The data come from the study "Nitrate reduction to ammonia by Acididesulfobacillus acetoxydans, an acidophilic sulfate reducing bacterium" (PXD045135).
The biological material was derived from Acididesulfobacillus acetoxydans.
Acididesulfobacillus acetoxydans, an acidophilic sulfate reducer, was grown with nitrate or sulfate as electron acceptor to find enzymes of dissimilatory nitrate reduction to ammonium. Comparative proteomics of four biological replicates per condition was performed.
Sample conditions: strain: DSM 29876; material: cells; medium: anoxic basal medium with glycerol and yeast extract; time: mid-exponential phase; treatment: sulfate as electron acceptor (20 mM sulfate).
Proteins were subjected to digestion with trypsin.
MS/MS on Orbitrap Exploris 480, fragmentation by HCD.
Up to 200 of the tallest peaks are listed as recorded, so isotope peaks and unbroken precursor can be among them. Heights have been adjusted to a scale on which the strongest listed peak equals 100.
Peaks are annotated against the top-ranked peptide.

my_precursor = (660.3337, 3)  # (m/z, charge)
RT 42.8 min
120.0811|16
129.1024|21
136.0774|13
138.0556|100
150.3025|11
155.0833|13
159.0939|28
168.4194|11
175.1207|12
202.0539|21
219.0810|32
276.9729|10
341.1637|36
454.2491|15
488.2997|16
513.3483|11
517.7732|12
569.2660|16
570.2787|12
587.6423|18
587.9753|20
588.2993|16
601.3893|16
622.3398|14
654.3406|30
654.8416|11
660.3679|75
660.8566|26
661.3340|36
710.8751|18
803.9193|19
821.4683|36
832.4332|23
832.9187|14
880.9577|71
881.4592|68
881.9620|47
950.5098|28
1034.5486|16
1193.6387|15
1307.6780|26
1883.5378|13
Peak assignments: y1 +R 175.1207, y4 +KQG 488.2997, y5 +I 601.3893, y7 +GY 821.4683, y8 +E 950.5098, y11 +DEL 1307.6780, y11^2 654.3406, y12^2 +L 710.8751, y13^2 +W 803.9193, y14^2 +G 832.4332, y15^2 +P 880.9577, y15^3 587.6423, b2 +AM[Oxidation] 219.0810, y10-NH3^2 588.2993, b2-CH4SO 155.0833, internal PGW 341.1637, internal PGWL 454.2491, immonium Y 136.0774, immonium W 159.0939, y15^3 iso1 587.9753, y11^2 iso1 654.8416, y15^2 iso1 881.4592, y15^2 iso2 881.9620
Top hit: AM[Oxidation]PGWLDELEGYIKQGR (99%)
PTMs: oxidation on M2
Formula: C88H135N23O27S
Calculated monoisotopic mass: 1977.9618 Da
Mass error: +8.8 ppm
Matched intensity: 58%
From protein: Ferredoxin hydrogenase (DEACI_0833, A0A8S0WWC6)
Location: 390-406
Taxon: Acididesulfobacillus acetoxydans
Order not fixed by the main ion series: A1-M2, D7-L9, G11-Y12, K14-G16